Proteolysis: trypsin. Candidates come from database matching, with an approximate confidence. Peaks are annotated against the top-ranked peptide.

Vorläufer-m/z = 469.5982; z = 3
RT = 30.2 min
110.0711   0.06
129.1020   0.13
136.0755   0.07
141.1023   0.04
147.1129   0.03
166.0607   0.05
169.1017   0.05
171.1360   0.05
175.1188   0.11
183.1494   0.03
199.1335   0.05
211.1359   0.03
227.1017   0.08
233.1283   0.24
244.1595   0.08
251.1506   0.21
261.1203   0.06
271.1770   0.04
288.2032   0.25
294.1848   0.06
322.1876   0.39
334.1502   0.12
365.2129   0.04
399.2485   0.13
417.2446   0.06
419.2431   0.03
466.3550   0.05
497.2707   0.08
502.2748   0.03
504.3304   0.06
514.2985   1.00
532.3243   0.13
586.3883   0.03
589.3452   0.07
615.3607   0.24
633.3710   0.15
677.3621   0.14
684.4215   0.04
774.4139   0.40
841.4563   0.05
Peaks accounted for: 175.1188 y1 +R; 288.2032 y2 +L; 417.2446 y3 +E; 514.2985 y4 +P; 677.3621 y5 +Y; 774.4139 y6 +P; 251.1506 b2 +IH; 322.1876 b3 +A; 419.2431 b4 +P; 532.3243 b5 +L; 633.3710 b6 +T; 271.1770 y2-NH3; 497.2707 y4-NH3; 615.3607 b6-H2O; 504.3304 a5; 227.1017 PE internal; 110.0711 imm. H; 136.0755 imm. Y
Candidate: IHAPLTPYPELR, very high, 99%
Modifications: none
Chemical formula: C66H103N17O17
Mass error: +0.7 ppm
Explained intensity: 71%
Bonds covered: 10 of 11
Precursor neutral mass: 1405.773 Da
Order not fixed by the main ion series: I1-H2